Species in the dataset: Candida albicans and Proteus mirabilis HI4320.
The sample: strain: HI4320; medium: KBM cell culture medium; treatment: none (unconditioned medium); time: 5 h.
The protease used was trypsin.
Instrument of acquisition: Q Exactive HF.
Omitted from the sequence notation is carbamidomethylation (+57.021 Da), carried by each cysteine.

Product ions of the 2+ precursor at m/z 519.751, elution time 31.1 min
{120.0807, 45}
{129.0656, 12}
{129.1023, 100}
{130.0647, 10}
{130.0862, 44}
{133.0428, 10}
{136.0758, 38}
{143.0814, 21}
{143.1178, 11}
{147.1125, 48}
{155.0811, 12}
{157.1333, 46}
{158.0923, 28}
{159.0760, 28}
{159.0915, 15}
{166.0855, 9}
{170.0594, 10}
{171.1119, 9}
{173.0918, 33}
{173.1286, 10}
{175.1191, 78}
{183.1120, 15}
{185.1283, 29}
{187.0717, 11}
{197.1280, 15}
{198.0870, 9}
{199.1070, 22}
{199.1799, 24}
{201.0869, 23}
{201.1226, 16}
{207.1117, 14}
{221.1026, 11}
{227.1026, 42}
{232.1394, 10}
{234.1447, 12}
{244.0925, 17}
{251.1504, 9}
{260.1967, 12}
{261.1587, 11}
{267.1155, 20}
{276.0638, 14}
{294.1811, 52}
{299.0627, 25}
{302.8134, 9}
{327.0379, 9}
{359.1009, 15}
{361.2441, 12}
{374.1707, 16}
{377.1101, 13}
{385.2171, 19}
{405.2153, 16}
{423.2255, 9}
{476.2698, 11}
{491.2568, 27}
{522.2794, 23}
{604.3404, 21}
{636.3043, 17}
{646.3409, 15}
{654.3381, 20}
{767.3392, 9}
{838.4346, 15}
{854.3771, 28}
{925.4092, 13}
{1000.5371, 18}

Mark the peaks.
147.11: y1+ +K, 260.20: y2+ +L, 361.24: y3+ +T, 476.27: y4+ +D, 636.30: y5+ +C, 767.34: y6+ +M, 854.38: y7+ +S, 925.41: y8+ +A, 185.13: b2+ +IA, 129.10: y1-H2O+, 130.09: y1-NH3+, 157.13: a2+, 133.04: imm(C(cam))

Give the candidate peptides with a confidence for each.
IASMCDTLK - near certain